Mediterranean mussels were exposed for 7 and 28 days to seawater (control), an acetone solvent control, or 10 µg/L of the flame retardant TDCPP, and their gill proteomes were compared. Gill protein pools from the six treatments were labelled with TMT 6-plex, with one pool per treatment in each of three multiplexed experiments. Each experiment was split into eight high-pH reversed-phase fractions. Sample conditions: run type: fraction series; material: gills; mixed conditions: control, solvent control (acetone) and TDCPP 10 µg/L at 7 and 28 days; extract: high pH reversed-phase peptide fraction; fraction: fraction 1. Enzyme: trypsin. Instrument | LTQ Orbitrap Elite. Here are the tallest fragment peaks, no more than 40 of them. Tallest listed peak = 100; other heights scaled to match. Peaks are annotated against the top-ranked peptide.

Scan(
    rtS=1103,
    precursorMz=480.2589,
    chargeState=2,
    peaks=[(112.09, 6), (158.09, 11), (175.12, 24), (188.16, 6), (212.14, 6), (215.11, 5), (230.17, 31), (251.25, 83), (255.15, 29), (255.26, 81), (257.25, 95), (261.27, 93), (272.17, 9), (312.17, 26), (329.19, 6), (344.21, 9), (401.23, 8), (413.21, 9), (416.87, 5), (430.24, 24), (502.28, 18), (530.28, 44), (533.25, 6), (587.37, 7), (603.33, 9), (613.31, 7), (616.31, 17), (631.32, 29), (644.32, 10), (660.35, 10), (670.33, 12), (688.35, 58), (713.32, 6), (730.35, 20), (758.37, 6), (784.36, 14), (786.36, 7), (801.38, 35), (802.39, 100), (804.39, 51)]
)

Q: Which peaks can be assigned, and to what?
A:
175.12 → y1 +R
272.17 → y2 +P
329.19 → y3 +G
430.24 → y4 +T
616.31 → y6 +GE
344.21 → b1 +(+229.16)-N
401.23 → b2 +G
530.28 → b3 +E
631.32 → b4 +T
688.35 → b5 +G
158.09 → y1-NH3
255.15 → y2-NH3
312.17 → y3-NH3
413.21 → y4-NH3
613.31 → b4-H2O
670.33 → b5-H2O
502.28 → a3
603.33 → a4
660.35 → a5
112.09 → imm R-NH3
230.17 → whole tag

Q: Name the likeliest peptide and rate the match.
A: (+229.16)-NGETGPR
Reliability: secure

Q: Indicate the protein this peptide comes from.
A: Collagen, type II, alpha (MGAL_10B034337, A0A8B6FD83), residues 230 to 236.

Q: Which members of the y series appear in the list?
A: y1, y2, y3, y4 and y6.

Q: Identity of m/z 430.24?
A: For m/z 430.24, the assignment is y4: the last 4 residues (TGPR), charge 1+.

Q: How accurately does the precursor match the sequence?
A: Since the calculated m/z is 480.2590, the error works out to -0.3 ppm.